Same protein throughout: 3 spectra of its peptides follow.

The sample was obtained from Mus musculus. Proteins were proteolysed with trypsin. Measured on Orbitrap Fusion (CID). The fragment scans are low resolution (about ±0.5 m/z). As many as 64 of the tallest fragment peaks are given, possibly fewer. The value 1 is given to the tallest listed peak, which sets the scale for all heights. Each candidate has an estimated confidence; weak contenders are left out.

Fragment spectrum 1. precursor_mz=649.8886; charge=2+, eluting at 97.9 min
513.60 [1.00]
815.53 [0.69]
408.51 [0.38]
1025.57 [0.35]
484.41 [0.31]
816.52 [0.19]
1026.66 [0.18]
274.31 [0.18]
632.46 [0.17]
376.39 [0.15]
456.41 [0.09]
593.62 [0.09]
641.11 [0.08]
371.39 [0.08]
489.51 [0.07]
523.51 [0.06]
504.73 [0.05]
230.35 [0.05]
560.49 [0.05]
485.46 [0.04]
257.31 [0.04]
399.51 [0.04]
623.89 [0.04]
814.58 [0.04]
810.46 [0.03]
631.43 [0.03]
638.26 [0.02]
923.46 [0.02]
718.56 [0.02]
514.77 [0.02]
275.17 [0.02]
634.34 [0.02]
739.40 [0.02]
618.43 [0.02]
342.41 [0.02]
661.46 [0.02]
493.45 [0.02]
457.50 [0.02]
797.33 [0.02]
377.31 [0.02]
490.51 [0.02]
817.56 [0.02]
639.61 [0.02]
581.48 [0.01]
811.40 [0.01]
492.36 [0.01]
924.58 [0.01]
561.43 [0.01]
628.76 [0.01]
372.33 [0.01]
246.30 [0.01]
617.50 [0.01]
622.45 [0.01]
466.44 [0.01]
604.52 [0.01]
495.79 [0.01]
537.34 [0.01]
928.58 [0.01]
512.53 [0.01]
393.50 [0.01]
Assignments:
  376.39 y1+
  489.51 y2+
  560.49 y3+
  718.56 y5+
  815.53 y6+
  408.51 y6++
  1025.57 y8+
  513.60 y8++
  593.62 y9++
  274.31 b2+
  371.39 b3+
  484.41 b4+
  638.26 b6+
  739.40 b7+
  810.46 b8+
  923.46 b9+
  456.41 a4+
  641.11 prec-H2O++
  372.33 b3+ iso1
  377.31 y1+ iso1
  485.46 b4+ iso1
  490.51 y2+ iso1
  561.43 y3+ iso1
  811.40 b8+ iso1
  816.52 y6+ iso1
  924.58 b9+ iso1
  1026.66 y8+ iso1
Peptide: IC[+57.0215]PLPGTALK[+229.1629] - firm, 99%

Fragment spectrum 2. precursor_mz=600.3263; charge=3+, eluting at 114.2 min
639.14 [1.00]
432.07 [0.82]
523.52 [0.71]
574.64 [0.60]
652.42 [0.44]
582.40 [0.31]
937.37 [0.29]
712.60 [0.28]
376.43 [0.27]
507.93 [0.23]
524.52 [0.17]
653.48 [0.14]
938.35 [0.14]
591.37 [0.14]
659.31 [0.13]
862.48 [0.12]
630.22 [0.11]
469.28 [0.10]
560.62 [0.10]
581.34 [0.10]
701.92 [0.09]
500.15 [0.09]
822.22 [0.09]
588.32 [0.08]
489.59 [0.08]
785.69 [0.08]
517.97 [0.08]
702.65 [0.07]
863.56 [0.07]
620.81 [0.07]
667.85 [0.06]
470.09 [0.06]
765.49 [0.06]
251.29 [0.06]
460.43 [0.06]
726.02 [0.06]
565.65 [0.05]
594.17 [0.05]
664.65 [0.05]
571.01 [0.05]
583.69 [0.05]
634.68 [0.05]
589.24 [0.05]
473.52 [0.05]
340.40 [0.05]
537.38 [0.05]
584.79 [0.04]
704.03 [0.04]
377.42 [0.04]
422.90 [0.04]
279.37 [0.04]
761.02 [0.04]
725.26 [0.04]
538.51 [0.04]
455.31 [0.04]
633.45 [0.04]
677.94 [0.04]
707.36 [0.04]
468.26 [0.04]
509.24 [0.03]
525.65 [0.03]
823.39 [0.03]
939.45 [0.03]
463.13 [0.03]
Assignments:
  376.43 y1+
  523.52 y2+
  652.42 y3+
  765.49 y4+
  862.48 y5+
  432.07 y5++
  489.59 y6++
  761.02 y9++
  507.93 y9+++
  707.36 b4+
  822.22 b5+
  937.37 b6+
  469.28 b6++
  517.97 b7++
  574.64 b8++
  639.14 b9++
  712.60 b10++
  377.42 y1+ iso1
  524.52 y2+ iso1
  653.48 y3+ iso1
  823.39 b5+ iso1
  863.56 y5+ iso1
  938.35 b6+ iso1
Peptide: DYAK[+229.1629]DDPLEFK[+229.1629] - firm, 99%

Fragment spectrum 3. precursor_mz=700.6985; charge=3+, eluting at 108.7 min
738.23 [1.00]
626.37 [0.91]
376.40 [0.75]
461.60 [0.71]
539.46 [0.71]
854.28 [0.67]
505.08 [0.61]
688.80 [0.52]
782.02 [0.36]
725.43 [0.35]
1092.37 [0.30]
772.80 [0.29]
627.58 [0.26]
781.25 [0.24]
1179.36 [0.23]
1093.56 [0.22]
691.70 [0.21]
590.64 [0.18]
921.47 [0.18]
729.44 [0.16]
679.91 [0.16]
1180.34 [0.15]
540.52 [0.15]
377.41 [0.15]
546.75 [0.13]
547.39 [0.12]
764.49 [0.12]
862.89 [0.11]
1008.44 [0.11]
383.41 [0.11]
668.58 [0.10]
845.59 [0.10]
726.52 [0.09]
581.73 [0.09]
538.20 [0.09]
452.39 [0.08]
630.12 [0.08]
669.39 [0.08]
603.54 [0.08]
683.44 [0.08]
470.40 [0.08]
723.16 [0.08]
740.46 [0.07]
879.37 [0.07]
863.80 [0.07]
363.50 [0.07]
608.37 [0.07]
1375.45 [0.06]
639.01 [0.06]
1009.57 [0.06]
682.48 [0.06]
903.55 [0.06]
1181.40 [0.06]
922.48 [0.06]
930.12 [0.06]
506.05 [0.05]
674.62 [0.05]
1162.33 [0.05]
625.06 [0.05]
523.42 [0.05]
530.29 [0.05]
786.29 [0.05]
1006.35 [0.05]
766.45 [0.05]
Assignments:
  376.40 y1+
  539.46 y2+
  626.37 y3+
  725.43 y4+
  363.50 y4++
  921.47 y6+
  461.60 y6++
  1008.44 y7+
  505.08 y7++
  930.12 y15++
  530.29 b5+
  764.49 b7+
  879.37 b8+
  1092.37 b10+
  546.75 b10++
  1179.36 b11+
  590.64 b11++
  639.01 b12++
  1375.45 b13+
  688.80 b13++
  738.23 b14++
  781.25 b15++
  862.89 b16++
  608.37 y3-H2O+
  903.55 y6-H2O+
  854.28 b16-H2O++
  377.41 y1+ iso1
  540.52 y2+ iso1
  726.52 y4+ iso1
  922.48 y6+ iso1
  1009.57 y7+ iso1
  1093.56 b10+ iso1
  1180.34 b11+ iso1
Peptide: IQSSNSFDNVSPVVSYK[+229.1629] - firm, 99%

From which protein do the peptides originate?
Integrin alpha-V (Itgav, P43406).

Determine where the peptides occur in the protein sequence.
DYAKDDPLEFK (109-119), ICPLPGTALK (490-499), IQSSNSFDNVSPVVSYK (747-763).

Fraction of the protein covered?
38 of its 1044 residues (4%).